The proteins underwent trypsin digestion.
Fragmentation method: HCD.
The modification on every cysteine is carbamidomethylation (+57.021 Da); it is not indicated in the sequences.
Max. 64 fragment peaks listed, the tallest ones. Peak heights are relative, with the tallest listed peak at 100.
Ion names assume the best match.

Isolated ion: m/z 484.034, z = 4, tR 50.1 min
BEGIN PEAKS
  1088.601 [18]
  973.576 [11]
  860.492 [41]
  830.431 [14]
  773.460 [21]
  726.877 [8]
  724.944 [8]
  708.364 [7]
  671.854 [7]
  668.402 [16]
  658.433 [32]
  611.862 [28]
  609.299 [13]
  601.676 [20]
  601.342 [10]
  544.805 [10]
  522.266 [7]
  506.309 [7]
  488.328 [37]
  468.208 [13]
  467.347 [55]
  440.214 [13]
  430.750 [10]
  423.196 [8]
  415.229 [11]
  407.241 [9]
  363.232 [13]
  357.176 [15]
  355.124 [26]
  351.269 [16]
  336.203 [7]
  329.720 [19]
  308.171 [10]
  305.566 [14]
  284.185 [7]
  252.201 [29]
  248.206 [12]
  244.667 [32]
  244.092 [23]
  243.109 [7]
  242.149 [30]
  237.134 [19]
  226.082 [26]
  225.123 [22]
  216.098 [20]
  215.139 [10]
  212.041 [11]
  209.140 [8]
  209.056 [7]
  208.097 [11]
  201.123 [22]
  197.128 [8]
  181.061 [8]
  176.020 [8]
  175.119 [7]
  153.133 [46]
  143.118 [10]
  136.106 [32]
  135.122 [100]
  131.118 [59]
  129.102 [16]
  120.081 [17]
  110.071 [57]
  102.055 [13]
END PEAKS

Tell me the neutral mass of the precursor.
1932.107 Da, found by subtracting 1.00728 from the m/z and multiplying the difference by 4.

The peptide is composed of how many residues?
17 amino acid residues.

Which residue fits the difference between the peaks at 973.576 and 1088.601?
Subtraction gives 115.025, which matches the residue mass of aspartate (D) (115.027).

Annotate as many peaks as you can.
102.055: immonium E
110.071: immonium H
135.122: y1-H2O
136.106: y1-NH3
153.133: y1
201.123: internal-LS
209.140: internal-HV-CO
216.098: internal-NE-CO
225.123: b2-NH3
226.082: internal-NE-H2O
237.134: internal-HV
242.149: b2
243.109: internal-QN
244.092: internal-NE
244.667: y4++
248.206: internal-LK(+6.02)
252.201: y2
308.171: internal-GIH
329.720: y6++
336.203: internal-HVV
351.269: y3
357.176: internal-NEI
363.232: internal-LK(+6.02)D
407.241: internal-GIHV
423.196: internal-DGIH
430.750: y8++
468.208: b4-NH3
488.328: y4
544.805: y10++
611.862: y11++
658.433: y6
668.402: y12++
724.944: y13++
773.460: y7
860.492: y8
973.576: y9
1088.601: y10

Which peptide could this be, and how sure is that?
LQNEILK(+6.02)DLSDGIHVVK(+6.02), probability 99%

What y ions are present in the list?
y1, y2, y3, y4, y6, y7, y8, y9, y10, y11, y12 and y13.